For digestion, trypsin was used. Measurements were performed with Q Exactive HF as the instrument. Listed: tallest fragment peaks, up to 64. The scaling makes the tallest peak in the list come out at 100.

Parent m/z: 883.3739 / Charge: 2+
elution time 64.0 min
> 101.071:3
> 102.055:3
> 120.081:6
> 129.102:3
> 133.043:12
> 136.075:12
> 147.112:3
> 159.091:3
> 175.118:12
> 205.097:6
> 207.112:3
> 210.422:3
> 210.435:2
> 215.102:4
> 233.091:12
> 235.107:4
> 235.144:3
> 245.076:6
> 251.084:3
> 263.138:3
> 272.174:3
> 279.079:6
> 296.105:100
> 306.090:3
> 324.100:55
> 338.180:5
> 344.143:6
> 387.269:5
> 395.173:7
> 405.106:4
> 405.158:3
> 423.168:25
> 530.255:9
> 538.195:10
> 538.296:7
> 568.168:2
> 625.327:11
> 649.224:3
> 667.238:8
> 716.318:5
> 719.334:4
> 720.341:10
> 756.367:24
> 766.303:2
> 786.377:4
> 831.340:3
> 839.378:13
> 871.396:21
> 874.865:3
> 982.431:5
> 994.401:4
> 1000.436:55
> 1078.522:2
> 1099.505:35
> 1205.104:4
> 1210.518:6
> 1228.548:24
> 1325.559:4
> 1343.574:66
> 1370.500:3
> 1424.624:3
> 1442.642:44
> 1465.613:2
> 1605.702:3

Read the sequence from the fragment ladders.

Since the precursor at m/z 883.3739 has charge 2+, its neutral mass is 1764.733 Da.

For the y series, read from the C-terminus and start from water plus a proton (19.018):
y1 175.118: +156.100 = R
y2 338.180: +163.062 = Y
y4 538.296: +200.116 = a mass that would fit L/I + S, or T + V
y5 625.327: +87.031 = S
y6 756.367: +131.040 = M
y7 871.396: +115.029 = D
y8 1000.436: +129.040 = E
y9 1099.505: +99.069 = V
y10 1228.548: +129.043 = E
y11 1343.574: +115.026 = D
y12 1442.642: +99.068 = V
y13 1605.702: +163.060 = Y
MH+ - last y ion: 160.04 = C(+57.02)

The b-ion series, read from the N-terminus, with a start of 1.007 (one proton):
b2 324.100: +323.093 = a mass that would fit C(+57.02) + Y
b3 423.168: +99.068 = V
b4 538.195: +115.027 = D
b5 667.238: +129.043 = E
b6 766.303: +99.065 = V

Reading, N- to C-terminus: C[+57.0215]YVDEVEDMS{200.116}YR (unresolved stretches are given as masses).

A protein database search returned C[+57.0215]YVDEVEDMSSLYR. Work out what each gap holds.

Gap 200.116 -> SL (200.116)
Peptide mass: 1764.733 Da (calculated).

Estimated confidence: 99%
Assignments: 175.118 is y1, 338.180 is y2, 538.296 is y4, 625.327 is y5, 756.367 is y6, 871.396 is y7, 1000.436 is y8, 1099.505 is y9, 1228.548 is y10, 1343.574 is y11, 1442.642 is y12, 1605.702 is y13, 324.100 is b2, 423.168 is b3, 538.195 is b4, 667.238 is b5, 766.303 is b6, 982.431 is y8-H2O, 1325.559 is y11-H2O, 1424.624 is y12-H2O, 306.090 is b2-H2O, 405.158 is b3-H2O, 649.224 is b5-H2O, 133.043 is a1, 296.105 is a2, 395.173 is a3, 874.865 is prec-NH3++, 215.102 is int VD, 235.144 is int YV-CO, 245.076 is int DE, 263.138 is int YV, 344.143 is int VDE, 102.055 is E immonium, 136.075 is Y immonium
Probably co-isolated: C[+57.0215]TSLEEDAEQLC[+57.0215]SEYDGEPEER [z=3] - 530.255 is y4, 716.318 is y6, 831.340 is y7, 994.401 is y8